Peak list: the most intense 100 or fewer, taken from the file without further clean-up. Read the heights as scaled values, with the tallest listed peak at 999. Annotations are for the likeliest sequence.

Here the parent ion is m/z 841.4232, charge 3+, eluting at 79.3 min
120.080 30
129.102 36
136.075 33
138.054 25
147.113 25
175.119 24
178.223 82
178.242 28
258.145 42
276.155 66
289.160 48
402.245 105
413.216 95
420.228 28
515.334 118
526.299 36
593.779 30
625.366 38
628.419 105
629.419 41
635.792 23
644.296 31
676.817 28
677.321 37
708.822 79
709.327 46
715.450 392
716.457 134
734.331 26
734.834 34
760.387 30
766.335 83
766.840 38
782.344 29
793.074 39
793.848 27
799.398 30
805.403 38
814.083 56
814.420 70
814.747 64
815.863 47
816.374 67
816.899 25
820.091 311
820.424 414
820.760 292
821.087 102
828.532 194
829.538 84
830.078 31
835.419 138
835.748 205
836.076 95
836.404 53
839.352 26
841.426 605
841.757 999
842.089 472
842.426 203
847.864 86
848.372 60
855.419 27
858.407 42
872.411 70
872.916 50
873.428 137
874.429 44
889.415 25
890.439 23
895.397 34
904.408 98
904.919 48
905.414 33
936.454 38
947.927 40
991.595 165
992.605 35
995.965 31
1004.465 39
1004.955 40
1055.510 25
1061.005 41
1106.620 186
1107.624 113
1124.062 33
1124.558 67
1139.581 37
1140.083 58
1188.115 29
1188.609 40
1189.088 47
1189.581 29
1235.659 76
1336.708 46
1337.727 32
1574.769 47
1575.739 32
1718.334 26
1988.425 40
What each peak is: y1 at 175.119, y2 at 289.160, y3 at 402.245, y4 at 515.334, y5 at 628.419, y6 at 715.450, y7 at 828.532, y8 at 991.595, y9 at 1106.620, y10 at 1235.659, b11++ at 644.296, b12++ at 708.822, b13++ at 766.335, b14++ at 847.864, b15++ at 904.408, b16++ at 947.927, b17++ at 1004.465, b18++ at 1061.005, b11-NH3++ at 635.792, b14-NH3++ at 839.352, b15-H2O++ at 895.397, b17-NH3++ at 995.965, precursor-H2O+++ at 835.419, immonium Y at 136.075, y5 isotope at 629.419, b12++ isotope at 709.327, y6 isotope at 716.457, b13++ isotope at 766.840, y7 isotope at 829.538, precursor-H2O+++ isotope at 835.748, precursor-H2O+++ 2nd isotope at 836.076, precursor-H2O+++ 3rd isotope at 836.404, b14++ isotope at 848.372, y8 isotope at 992.605, y9 isotope at 1107.624
Peptide: TKPESERMPC(+57.02)AEDYLSLILNR
Est. probability: 99%
Not ruled out: none close
Modified residues: carbamidomethylation on C10
Molecular formula: C107H176N30O36S2
Monoisotopic mass: 2521.2305 Da
Matched intensity: 35%
Bonds covered: 10 of 20
Measured neutral mass: 2521.248 Da

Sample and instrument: Cleavage enzyme: trypsin. Run on Orbitrap Fusion Lumos, fragmented with HCD.